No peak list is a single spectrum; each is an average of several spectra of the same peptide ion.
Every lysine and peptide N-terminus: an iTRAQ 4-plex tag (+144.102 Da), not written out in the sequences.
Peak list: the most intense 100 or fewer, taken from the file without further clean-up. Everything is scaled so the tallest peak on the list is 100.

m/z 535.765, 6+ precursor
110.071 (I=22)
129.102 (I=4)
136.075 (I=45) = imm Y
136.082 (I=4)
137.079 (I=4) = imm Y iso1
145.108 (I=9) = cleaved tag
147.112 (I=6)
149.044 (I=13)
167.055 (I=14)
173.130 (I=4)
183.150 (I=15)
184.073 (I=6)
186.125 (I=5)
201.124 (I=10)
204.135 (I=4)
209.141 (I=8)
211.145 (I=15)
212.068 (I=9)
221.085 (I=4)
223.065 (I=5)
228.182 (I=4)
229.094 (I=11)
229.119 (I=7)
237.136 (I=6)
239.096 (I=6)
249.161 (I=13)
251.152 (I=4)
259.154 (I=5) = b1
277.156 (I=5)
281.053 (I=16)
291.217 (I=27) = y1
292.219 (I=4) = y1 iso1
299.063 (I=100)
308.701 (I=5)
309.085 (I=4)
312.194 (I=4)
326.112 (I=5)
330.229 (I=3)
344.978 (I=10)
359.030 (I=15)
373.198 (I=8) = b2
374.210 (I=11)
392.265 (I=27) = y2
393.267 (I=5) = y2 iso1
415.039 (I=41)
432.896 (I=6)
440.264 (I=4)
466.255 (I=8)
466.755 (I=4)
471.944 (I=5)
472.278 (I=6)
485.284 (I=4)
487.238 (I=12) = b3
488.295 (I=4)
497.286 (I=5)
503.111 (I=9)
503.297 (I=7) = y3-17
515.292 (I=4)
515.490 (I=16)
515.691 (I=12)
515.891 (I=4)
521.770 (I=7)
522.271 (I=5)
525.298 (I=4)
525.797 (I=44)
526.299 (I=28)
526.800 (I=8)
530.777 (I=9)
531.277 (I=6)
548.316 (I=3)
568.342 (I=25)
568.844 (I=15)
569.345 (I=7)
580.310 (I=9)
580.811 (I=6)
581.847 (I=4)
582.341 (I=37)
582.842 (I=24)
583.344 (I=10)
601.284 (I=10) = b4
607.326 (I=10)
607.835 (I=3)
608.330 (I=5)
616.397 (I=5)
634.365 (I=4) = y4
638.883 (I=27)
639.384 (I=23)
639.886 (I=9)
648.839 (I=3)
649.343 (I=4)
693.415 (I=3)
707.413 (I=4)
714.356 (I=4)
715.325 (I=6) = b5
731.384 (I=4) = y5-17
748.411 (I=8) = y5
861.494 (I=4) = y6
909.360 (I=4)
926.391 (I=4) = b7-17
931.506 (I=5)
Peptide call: NNNNNNNYNNNNNVVTPLYINNQTK
Est. probability: 99%
Formula: C128[13C]6H209N43[15N]2O47
Calculated monoisotopic mass: 3208.5489 Da
Explained intensity: 18%
Bond coverage: 10 of 24
Stretches of unproven order: N6-Y19, N22-Q23

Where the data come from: Sample: Plasmodium falciparum. How were the ions fragmented? By HCD.